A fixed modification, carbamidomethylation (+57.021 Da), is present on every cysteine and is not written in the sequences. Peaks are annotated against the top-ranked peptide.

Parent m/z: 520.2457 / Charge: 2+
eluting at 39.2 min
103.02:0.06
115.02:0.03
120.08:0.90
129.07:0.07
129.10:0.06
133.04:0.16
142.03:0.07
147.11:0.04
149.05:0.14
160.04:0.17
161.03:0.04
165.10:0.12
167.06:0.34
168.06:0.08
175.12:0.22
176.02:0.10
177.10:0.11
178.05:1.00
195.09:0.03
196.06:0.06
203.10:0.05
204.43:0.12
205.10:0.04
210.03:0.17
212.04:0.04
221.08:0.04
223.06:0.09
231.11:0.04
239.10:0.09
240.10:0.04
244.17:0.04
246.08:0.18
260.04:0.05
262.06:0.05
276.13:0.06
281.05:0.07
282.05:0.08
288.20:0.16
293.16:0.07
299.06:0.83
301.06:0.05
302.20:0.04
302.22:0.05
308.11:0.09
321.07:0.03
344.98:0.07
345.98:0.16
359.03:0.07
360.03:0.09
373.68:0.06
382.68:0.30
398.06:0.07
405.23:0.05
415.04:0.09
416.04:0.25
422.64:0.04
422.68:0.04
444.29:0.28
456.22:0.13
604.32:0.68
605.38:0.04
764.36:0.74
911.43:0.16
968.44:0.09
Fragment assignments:
y1 +R: 175.12
y2 +I: 288.20
y4 +GV: 444.29
y5 +C: 604.32
y6 +C: 764.36
y6(2+): 382.68
y7 +F: 911.43
y7(2+): 456.22
y8 +G: 968.44
b2 +AG: 129.07
b3 +F: 276.13
immonium F: 120.08
immonium C(cam): 133.04
Peptide matches:
1) AGFCCGVIR, 0.99
Molecular formula: C43H70N14O12S2
Monoisotopic mass: 1038.4739 Da
Intensity explained: 40%
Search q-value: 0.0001
From protein: Leucine-rich repeat and WD repeat-containing protein 1 (LRWD1, Q9UFC0)
Measured neutral mass: 1038.477 Da
Stretches of unproven order: G6-V7

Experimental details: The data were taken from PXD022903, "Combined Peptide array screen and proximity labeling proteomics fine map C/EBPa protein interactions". Species of origin: Homo sapiens. Conditions of this sample: strain: NB4; material: cells; extract: neutravidin pulldown of biotinylated proteins; method: BioID, label-free DDA, Q Exactive HF-X. enzyme=trypsin. Fragmentation type: HCD.